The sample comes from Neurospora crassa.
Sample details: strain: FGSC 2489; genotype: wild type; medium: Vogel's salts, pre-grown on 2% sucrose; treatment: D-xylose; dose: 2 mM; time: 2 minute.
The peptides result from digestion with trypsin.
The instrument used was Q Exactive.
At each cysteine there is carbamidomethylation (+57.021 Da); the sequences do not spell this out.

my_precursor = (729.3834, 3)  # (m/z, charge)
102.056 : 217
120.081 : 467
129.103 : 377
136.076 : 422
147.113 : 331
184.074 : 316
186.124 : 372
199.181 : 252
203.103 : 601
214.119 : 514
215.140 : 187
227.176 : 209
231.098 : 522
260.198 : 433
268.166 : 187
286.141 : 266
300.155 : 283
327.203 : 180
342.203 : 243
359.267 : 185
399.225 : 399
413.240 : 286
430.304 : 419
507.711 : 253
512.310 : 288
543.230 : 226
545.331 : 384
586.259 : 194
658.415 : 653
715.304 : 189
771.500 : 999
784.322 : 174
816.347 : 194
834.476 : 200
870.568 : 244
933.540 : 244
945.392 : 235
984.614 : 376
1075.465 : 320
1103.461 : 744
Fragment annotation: {"y1 +K": 147.113, "y2 +L": 260.198, "y3 +V": 359.267, "y4 +A": 430.304, "y5 +D": 545.331, "y6 +L": 658.415, "y7 +L": 771.500, "y8 +V": 870.568, "y9 +N": 984.614, "b2 +TE": 231.098, "b7": 816.347, "b8 +E": 945.392, "b10 +SA": 1103.461, "y1-H2O": 129.103, "b9-H2O 2+": 507.711, "b10-H2O 2+": 543.230, "a2": 203.103, "a10": 1075.465, "internal-VN-CO": 186.124, "internal-LL-CO": 199.181, "internal-VN": 214.119, "internal-LL": 227.176, "internal-DAV": 286.141, "internal-LDA": 300.155, "internal-NVL": 327.203, "internal-LLD": 342.203, "internal-LDAV": 399.225, "internal-LLDA": 413.240, "Imm-E": 102.056}
Peptide matches:
  TEEGRNEESAVNVLLDAVLK	99%
PTMs: none
Share of listed intensity explained: 79%
Bond coverage: 13 of 19
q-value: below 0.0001
Source protein: NAD dependent epimerase/dehydratase (NCU01177, Q1K857)
Residues: 191-210
Protein's organism: Neurospora crassa
Observed mass: 2185.128 Da